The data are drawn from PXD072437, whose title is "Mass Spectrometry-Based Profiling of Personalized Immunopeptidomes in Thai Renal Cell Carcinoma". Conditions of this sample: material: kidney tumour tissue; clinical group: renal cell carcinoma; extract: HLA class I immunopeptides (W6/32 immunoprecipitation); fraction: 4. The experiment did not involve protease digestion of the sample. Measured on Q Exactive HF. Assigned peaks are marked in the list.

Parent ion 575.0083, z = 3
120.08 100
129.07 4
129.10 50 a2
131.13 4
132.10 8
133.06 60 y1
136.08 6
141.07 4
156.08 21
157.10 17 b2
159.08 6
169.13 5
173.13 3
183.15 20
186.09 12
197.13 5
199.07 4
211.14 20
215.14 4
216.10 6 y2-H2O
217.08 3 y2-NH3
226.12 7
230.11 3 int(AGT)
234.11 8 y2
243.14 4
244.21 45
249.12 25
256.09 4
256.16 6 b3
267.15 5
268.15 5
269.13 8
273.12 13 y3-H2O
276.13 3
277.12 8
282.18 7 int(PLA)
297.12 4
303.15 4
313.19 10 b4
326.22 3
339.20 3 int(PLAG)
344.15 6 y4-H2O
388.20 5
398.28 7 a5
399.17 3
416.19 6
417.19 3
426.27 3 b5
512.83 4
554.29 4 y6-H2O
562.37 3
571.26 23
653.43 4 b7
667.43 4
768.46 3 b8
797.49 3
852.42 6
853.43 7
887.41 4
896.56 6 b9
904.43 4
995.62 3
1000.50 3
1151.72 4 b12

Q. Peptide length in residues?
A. Residue count: 18.

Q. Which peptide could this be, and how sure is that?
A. GVVGIKVDKGVVPLAGTN - firm, 99%

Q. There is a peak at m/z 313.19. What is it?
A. The peak at m/z 313.19 comes from b4, that is, the first 4 residues (GVVG), charge 1+.

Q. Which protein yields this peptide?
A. Fructose-bisphosphate aldolase A (ALDOA, P04075), residues 103 to 120.

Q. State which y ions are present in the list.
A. y1 and y2.

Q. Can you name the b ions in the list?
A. b2, b3, b4, b5, b7, b8, b9 and b12.